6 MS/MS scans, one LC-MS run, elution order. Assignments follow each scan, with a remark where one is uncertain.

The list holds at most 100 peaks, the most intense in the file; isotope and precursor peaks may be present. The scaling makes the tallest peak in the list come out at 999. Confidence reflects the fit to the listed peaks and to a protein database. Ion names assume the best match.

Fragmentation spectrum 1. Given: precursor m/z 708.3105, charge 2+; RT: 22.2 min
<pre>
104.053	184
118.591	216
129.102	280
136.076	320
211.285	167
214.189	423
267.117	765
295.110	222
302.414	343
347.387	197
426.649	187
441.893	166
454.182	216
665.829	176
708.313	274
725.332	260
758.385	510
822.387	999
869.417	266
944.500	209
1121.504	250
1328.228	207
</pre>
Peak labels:
454.18,y3+
725.33,y6+
822.39,y7+
1121.50,y10+
295.11,b2+
129.10,y1-H2O+
758.39,y7-CH4SO+
267.12,a2+
708.31,p++
104.05,Imm-M
136.08,Imm-Y
Shortlist:
#1 MYGNQPGLTM(ox)C(cam)K	strong
Calculated monoisotopic mass: 1414.6043 Da; Protein match: Ceruloplasmin (CP, P00450); Location: 627-638

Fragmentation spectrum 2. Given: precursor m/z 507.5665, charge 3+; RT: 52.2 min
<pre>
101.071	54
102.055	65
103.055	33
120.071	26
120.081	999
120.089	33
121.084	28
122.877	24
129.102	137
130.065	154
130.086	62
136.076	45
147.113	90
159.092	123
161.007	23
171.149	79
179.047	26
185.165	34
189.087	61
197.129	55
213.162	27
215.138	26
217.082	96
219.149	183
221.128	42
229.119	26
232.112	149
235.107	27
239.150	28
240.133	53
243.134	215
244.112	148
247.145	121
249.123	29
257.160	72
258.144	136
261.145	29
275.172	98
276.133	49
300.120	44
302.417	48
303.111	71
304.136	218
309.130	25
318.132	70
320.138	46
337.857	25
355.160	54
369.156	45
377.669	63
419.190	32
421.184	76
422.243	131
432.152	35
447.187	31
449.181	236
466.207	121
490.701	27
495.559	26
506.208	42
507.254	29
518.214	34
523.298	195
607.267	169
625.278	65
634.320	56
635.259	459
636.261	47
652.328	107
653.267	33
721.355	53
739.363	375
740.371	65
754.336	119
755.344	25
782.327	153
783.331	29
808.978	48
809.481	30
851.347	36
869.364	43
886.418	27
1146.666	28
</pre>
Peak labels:
147.11,y1+
275.17,y2+
422.24,y3+
652.33,y5+
739.36,y6+
886.42,y7+
320.14,b2+
449.18,b3+
635.26,b4+
318.13,b4++
782.33,b5+
869.36,b6+
129.10,y1-H2O+
130.09,y1-NH3+
257.16,y2-H2O+
258.14,y2-NH3+
634.32,y5-H2O+
721.36,y6-H2O+
303.11,b2-NH3+
432.15,b3-NH3+
309.13,b4-H2O++
851.35,b6-H2O+
490.70,b7-H2O++
421.18,a3+
607.27,a4+
754.34,a5+
189.09,internal SE-CO
217.08,internal SE
221.13,internal TF-CO
235.11,internal FS
249.12,internal TF
276.13,internal FQ
101.07,Imm-Q
102.06,Imm-E
120.08,Imm-F
159.09,Imm-W
121.08,Imm-F isotope
636.26,b4+ isotope
740.37,y6+ isotope
755.34,a5+ isotope
783.33,b5+ isotope
Shortlist:
#1 M(diox)REWFSETFQK	strong
Calculated monoisotopic mass: 1519.6766 Da; Protein match: Apolipoprotein C-I (APOC1, P02654); Location: 64-74

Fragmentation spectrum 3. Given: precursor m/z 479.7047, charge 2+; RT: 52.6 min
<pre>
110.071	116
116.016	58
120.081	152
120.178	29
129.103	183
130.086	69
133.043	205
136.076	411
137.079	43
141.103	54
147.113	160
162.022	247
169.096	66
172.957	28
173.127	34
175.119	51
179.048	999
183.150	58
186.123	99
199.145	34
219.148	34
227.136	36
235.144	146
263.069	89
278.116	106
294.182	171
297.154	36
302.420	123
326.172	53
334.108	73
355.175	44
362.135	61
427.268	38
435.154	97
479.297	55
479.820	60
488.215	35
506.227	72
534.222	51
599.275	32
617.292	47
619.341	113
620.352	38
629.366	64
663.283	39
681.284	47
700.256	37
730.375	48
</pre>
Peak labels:
179.05,y1+
278.12,y2+
435.15,b4+
534.22,b5+
681.28,b6+
617.29,b6-CH4SO+
663.28,b6-H2O+
506.23,a5+
334.11,internal AM(ox)D
362.14,internal M(ox)DV
120.08,Imm-F
133.04,Imm-C(cam)
Shortlist:
#1 TAM(ox)DVFVC(cam)	very strong
Calculated monoisotopic mass: 957.3936 Da; Protein match: Vitamin D-binding protein (GC, P02774); Location: 304-311

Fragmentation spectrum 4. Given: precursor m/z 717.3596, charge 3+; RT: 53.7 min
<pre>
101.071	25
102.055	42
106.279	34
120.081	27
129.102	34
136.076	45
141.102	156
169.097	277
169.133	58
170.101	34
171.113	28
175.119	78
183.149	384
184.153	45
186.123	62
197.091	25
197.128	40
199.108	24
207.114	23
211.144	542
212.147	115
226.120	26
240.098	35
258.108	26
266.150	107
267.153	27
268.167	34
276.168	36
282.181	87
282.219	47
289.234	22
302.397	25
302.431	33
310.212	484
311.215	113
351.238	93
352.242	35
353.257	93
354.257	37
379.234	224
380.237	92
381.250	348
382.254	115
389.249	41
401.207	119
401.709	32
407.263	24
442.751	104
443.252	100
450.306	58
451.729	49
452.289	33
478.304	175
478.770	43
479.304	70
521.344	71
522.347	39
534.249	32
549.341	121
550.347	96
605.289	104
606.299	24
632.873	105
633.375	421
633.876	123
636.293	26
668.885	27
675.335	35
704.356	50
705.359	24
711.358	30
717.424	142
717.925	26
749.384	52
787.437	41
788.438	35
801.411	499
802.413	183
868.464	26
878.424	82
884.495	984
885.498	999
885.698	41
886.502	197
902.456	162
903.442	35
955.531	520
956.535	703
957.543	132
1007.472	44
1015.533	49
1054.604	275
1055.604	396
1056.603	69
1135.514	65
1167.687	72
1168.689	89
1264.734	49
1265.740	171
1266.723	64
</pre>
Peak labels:
175.12,y1+
276.17,y2+
534.25,y4+
605.29,y5+
704.36,y6+
801.41,y7+
401.21,y7++
902.46,y8+
451.73,y8++
1015.53,y9+
636.29,b5+
749.38,b6+
878.42,b7+
1007.47,b8+
1135.51,b9+
675.34,b11++
207.11,a2+
711.36,p-H2O+++
101.07,Imm-Q
102.06,Imm-E
136.08,Imm-Y
401.71,y7++ isotope
705.36,y6+ isotope
802.41,y7+ isotope
Shortlist:
#1 AYK(cam)SELEEQLTPVAEETR	very weak

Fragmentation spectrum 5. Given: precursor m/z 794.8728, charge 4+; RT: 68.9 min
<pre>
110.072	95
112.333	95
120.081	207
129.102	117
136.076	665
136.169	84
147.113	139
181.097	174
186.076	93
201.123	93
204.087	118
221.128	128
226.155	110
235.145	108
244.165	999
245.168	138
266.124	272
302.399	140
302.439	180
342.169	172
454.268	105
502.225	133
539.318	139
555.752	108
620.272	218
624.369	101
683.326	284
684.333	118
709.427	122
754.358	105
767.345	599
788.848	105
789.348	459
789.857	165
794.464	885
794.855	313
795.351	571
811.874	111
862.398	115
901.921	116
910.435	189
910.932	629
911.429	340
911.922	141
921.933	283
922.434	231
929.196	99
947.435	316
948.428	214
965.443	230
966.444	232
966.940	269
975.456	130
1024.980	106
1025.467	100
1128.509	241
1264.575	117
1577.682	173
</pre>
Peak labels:
147.11,y1+
244.17,y2+
754.36,y12++
811.87,y13++
862.40,y14++
910.93,y15++
975.46,y16++
1024.98,y17++
266.12,b2+
620.27,b5+
767.35,b6+
965.44,b8+
1128.51,b9+
129.10,y1-H2O+
226.16,y2-H2O+
342.17,y3-NH3+
235.15,y4-H2O++
901.92,y15-H2O++
966.44,y16-H2O++
947.44,b8-H2O+
555.75,b9-H2O++
502.23,internal PQEF
110.07,Imm-H
120.08,Imm-F
136.08,Imm-Y
245.17,y2+ isotope
911.43,y15++ isotope
966.94,y16-H2O++ isotope
Shortlist:
#1 HQPQEFPTYVEPTN(deam)DEIC(cam)EAFRKDPK	strong
Calculated monoisotopic mass: 3175.4557 Da

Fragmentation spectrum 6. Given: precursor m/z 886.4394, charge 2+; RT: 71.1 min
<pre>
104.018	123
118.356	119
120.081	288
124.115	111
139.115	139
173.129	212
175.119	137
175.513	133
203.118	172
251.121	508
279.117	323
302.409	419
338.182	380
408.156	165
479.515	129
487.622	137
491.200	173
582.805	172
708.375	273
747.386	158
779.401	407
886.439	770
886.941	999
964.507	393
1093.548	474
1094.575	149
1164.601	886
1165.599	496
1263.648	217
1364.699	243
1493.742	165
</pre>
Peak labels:
175.12,y1+
338.18,y2+
708.38,y5+
779.40,y6+
964.51,y7+
1093.55,y8+
1164.60,y9+
582.81,y9++
1263.65,y10+
1364.70,y11+
1493.74,y12+
747.39,y12++
279.12,b2+
408.16,b3+
491.20,b4-H2O+
251.12,a2+
886.44,p++
120.08,Imm-F
886.94,p++ isotope
1165.60,y9+ isotope
Shortlist:
#1 FMETVAEK(cam)ALQEYR	moderate

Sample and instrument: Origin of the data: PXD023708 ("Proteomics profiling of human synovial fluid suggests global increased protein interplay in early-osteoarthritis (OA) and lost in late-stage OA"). Material from Homo sapiens was analysed. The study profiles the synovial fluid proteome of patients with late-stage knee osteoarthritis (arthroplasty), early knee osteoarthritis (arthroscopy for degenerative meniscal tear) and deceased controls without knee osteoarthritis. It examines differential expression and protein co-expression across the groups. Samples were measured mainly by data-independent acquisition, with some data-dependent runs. Proteins were cut into peptides with trypsin. The peptide ions were fragmented by HCD; the mass spectrometer was Q Exactive HF-X.